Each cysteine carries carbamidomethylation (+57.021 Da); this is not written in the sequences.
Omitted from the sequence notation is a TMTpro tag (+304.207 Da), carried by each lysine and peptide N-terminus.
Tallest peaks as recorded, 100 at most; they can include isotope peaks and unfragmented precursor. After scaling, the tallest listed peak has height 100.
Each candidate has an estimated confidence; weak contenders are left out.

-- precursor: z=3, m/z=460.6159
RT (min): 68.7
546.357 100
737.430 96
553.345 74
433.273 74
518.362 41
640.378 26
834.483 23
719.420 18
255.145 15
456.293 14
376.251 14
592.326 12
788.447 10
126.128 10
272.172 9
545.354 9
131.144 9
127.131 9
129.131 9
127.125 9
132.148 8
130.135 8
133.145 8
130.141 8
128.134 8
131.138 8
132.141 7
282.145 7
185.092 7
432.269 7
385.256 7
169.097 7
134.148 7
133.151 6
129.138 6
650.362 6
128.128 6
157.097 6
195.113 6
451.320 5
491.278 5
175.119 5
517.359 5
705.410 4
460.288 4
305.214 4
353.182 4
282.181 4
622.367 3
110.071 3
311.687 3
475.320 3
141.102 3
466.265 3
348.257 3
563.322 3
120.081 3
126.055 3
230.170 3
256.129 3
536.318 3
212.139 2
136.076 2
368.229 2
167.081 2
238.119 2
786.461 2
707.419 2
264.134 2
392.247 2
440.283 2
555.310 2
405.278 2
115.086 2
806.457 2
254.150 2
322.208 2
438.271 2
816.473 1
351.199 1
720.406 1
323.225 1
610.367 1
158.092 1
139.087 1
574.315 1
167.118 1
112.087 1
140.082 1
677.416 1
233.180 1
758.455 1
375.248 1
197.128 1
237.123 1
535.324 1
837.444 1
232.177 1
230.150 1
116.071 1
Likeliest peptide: AGLPPSPALPR 99%
Molecular formula: C57[13C]7H107N15[15N]2O16; Calculated monoisotopic mass: 1378.8257 Da; Source protein: Synaptopodin (Synpo, Q9Z327); Measured neutral mass: 1378.826 Da; Residues whose order the peaks leave open: none
Fragment assignments:
  546.357 b3
  737.430 y7
  553.345 y5
  433.273 b2
  518.362 a3
  640.378 y6
  834.483 y8
  719.420 y7-H2O
  255.145 y2-NH3
  456.293 y4
  376.251 b1
  126.128 tag reporter
  272.172 y2
  131.144 tag reporter
  127.131 tag reporter
  129.131 tag reporter
  127.125 tag reporter
  132.148 tag reporter
  130.135 tag reporter
  133.145 tag reporter
  130.141 tag reporter
  128.134 tag reporter
  131.138 tag reporter
  132.141 tag reporter
  282.145 internal PPS
  185.092 internal PS
  385.256 y3
  169.097 internal PA
  134.148 tag reporter
  133.151 tag reporter
  129.138 tag reporter
  128.128 tag reporter
  157.097 internal PS-CO
  195.113 internal PP
  175.119 y1
  305.214 whole tag
  353.182 internal PSPA
  282.181 internal PAL
  622.367 y6-H2O
  311.687 y6-H2O^2
  141.102 internal PA-CO
  466.265 internal PSPAL
  348.257 a1
  563.322 internal PPSPAL
  256.129 internal SPA
  536.318 y5-NH3
  368.229 y3-NH3
  167.081 internal PS-H2O
  238.119 internal SPA-H2O
  264.134 internal PPS-H2O
  405.278 a2
  816.473 y8-H2O
  720.406 y7-NH3
  158.092 y1-NH3
  167.118 internal PP-CO
  112.087 imm. R-NH3

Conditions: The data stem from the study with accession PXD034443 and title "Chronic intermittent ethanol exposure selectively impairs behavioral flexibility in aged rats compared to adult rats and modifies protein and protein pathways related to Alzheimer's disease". The sample was obtained from Rattus norvegicus. Conditions of this sample: material: hippocampus; time: young adult (8 weeks old at start); tmt mix: ethanol gavage and water gavage rats; fraction: 7. Proteins were proteolysed with trypsin. Acquired on Q Exactive HF.